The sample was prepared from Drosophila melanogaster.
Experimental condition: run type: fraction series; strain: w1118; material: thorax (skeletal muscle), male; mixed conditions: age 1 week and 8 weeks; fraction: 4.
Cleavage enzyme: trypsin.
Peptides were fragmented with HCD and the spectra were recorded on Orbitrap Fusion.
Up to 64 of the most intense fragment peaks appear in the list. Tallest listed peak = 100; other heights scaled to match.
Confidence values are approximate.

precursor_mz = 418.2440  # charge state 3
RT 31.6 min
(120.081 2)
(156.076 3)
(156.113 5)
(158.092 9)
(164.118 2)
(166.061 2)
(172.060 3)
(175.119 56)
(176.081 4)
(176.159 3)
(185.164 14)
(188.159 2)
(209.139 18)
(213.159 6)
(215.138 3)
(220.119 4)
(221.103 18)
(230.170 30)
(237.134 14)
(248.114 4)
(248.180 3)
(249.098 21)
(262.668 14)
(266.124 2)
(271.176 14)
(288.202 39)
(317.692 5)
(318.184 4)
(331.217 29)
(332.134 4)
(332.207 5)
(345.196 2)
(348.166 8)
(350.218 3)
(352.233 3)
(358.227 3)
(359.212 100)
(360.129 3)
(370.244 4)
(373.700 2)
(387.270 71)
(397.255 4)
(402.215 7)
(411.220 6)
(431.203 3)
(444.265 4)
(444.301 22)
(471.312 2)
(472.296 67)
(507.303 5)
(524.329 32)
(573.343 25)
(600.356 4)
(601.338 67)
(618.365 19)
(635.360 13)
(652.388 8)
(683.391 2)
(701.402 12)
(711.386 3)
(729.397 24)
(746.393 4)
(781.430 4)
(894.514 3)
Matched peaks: 175.119 (y1); 288.202 (y2); 387.270 (y3); 524.329 (y4); 262.668 (y4++); 652.388 (y5); 781.430 (y6); 894.514 (y7); 359.212 (b1); 472.296 (b2); 601.338 (b3); 729.397 (b4); 158.092 (y1-NH3); 271.176 (y2-NH3); 370.244 (y3-NH3); 507.303 (y4-NH3); 635.360 (y5-NH3); 318.184 (y5-NH3++); 711.386 (b4-H2O); 331.217 (a1); 444.301 (a2); 573.343 (a3); 701.402 (a4); 185.164 (internal-VI-CO); 209.139 (internal-HV-CO); 213.159 (internal-VI); 237.134 (internal-HV); 266.124 (internal-QH); 350.218 (internal-HVI); 230.170 (tag ion)
Assignment: (+229.16)-ELEQHVIR
Reliability: firm, 99%
Formula: C52[13C]4H94N15[15N]O16 | Monoisotopic mass: 1251.7138 Da | Intensity explained: 81% | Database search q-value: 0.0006 | Organism: Drosophila melanogaster | Observed mass: 1251.710 Da